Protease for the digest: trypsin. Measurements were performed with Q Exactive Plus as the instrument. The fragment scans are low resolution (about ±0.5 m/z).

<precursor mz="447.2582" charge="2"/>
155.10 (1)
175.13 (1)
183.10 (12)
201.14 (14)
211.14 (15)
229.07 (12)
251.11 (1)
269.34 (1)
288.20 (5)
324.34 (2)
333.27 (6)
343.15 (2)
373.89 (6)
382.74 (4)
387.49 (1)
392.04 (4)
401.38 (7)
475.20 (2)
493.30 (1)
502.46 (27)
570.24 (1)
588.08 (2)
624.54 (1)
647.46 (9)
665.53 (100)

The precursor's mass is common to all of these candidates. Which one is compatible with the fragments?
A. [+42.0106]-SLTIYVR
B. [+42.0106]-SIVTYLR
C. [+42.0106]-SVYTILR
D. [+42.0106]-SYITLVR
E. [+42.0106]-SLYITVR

Answer: C, [+42.0106]-SVYTILR. Match counts for b and y ions: 2 for A, 3 for B, 10 for C, 3 for D and 2 for E.

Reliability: very likely, 85%
Labelled peaks:
175.13 → y1+ +R
288.20 → y2+ +L
401.38 → y3+ +I
502.46 → y4+ +T
665.53 → y5+ +Y
333.27 → y5++
382.74 → y6++ +V
229.07 → b2+ +[+42.0106]-SV
392.04 → b3+ +Y
493.30 → b4+ +T
647.46 → y5-H2O+
324.34 → y5-H2O++
373.89 → y6-H2O++
211.14 → b2-H2O+
201.14 → a2+